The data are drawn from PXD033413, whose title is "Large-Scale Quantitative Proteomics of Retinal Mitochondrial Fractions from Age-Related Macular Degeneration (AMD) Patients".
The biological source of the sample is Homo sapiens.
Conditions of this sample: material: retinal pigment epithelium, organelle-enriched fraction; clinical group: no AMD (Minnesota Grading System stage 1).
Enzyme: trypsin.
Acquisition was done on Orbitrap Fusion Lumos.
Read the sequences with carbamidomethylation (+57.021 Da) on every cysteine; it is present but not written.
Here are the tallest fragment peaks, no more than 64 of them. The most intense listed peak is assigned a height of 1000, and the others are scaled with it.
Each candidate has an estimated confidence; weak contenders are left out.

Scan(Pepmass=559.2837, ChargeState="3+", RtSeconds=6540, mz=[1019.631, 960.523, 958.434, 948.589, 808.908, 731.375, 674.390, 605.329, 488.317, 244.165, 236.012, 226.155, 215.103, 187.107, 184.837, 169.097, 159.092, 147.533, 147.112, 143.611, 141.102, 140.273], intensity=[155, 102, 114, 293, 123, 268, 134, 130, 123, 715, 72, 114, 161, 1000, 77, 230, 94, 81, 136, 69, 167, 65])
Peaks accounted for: 147.112 y1, 187.107 a2, 215.103 b2, 226.155 y2-H2O, 244.165 y2, 605.329 y5, 731.375 y12^2, 958.434 b8
First choice: DVDEEKELLDFVPK
Confidence: strong, 90%
Other contenders: n/a
Modifications: none
Monoisotopic mass: 1674.8352 Da
Matched intensity: 60%
Bonds covered: 5 of 13
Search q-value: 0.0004
From protein: Ankyrin-1 (ANK1, P16157)
Location: 836-849
Species: Homo sapiens
Neutral mass: 1674.829 Da
Order not fixed by the main ion series: D1-V2, D3-L8, D10-V12